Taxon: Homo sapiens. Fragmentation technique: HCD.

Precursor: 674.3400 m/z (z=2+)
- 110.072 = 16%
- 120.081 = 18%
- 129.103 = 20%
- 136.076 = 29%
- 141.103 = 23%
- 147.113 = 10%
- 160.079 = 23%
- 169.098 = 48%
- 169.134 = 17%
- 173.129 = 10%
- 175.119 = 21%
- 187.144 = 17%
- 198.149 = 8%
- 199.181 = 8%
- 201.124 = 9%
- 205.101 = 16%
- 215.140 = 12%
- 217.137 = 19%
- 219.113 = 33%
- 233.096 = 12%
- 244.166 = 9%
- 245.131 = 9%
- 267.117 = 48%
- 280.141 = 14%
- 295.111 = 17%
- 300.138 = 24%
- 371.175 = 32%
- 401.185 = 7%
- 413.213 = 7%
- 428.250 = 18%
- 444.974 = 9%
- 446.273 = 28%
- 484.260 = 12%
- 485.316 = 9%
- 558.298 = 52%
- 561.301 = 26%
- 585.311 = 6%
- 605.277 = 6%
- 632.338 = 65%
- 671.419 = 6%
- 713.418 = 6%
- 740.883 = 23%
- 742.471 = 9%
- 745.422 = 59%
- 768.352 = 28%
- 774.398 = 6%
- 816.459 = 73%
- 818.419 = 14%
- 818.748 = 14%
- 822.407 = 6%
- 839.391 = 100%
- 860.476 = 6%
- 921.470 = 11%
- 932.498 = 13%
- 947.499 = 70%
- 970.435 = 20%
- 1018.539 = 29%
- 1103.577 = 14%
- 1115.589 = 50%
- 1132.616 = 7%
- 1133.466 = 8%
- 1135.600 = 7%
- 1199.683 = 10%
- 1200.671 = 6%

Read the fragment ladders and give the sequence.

The precursor's neutral mass is 1346.665 Da, given m/z 674.3400 and charge 2+.

y ladder as read from the C-terminus, with water plus a proton (19.018) as the base:
y1 175.119: +156.101 = R
y ion 446.273: +271.154 = an unresolved gap
y ion 561.301: +115.028 = D
y ion 632.338: +71.037 = A
y ion 745.422: +113.084 = L/I
y ion 816.459: +71.037 = A
y ion 947.499: +131.040 = M
y ion 1018.539: +71.040 = A
y ion 1115.589: +97.050 = P
MH+ exceeds the last y ion by 232.08, corresponding to tentatively M + T, order unknown

Stepping through the b ions from the N-terminus, beginning from a proton (1.007):
b2 233.096: +232.089 = tentatively M + T, order unknown
b4 401.185: +168.089 = tentatively A + P, order unknown

These singly charged ions give only part of the sequence: <gap 232.089>PAMALAD<gap 271.154>R. I and L are not distinguished.

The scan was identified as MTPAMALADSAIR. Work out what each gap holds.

232.089: MT, 232.088 by calculation
271.154: SAI, 271.153 by calculation
Calculated mass 1346.669 Da; observed 1346.665 Da.

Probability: 0.99
Ions assigned:
y1	175.12
a2	205.10
b2	233.10
internal PAM	300.14
internal PAMA	371.18
b4	401.19
y4	446.27
internal PAMAL	484.26
y11(2+)	558.30
y5	561.30
y6	632.34
y7	745.42
y8	816.46
y9	947.50
y10	1018.54
y11	1115.59